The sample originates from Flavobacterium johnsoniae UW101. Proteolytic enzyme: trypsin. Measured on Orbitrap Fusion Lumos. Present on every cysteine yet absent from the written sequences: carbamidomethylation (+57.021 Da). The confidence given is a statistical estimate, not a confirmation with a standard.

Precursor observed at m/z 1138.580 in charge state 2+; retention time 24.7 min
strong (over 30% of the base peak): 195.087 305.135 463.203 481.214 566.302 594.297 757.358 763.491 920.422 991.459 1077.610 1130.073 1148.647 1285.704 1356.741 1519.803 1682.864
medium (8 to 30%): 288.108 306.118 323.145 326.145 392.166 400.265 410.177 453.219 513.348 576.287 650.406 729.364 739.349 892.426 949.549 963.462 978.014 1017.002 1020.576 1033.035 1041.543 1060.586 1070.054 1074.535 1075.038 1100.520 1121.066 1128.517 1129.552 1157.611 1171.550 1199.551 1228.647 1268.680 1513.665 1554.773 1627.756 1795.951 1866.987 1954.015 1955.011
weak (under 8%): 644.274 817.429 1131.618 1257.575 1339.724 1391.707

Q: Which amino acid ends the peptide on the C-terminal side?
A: It is lysine (K).

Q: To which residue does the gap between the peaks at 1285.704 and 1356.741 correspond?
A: They sit 71.037 apart, and that matches alanine (A) (residue mass 71.037).

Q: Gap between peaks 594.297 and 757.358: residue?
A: Peak-to-peak difference 163.061; matches tyrosine (Y), residue mass 163.063.

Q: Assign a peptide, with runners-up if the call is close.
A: HGQSAIYYAHAGAGELHLRPK 0.99

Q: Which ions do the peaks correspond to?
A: b2 195.087; b3-H2O 305.135; b3-NH3 306.118; b3 323.145; b4-H2O 392.166; y3 400.265; b4 410.177; a5 453.219; b5-H2O 463.203; b5 481.214; y4 513.348; a6 566.302; b6-H2O 576.287; b6 594.297; y5 650.406; a7 729.364; b7-H2O 739.349; b7 757.358; y6 763.491; a8 892.426; b8 920.422; y8 949.549; a9 963.462; b9 991.459; b19^2+ 1017.002; y19-NH3^2+ 1033.035; y19^2+ 1041.543; y10-NH3 1060.586; y20^2+ 1070.054; y10 1077.610; a10 1100.520; b10 1128.517; prec-NH3^2+ 1130.073; y11-NH3 1131.618; y11 1148.647; a11 1171.550; b11 1199.551; y12-NH3 1268.680; y12 1285.704; y13-NH3 1339.724; y13 1356.741; b15 1513.665; y14 1519.803; y15 1682.864; y16 1795.951; y17 1866.987; y18 1954.015; y18 isotope 1955.011

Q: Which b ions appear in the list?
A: b2, b3, b4, b5, b6, b7, b8, b9, b10, b11, b15 and b19.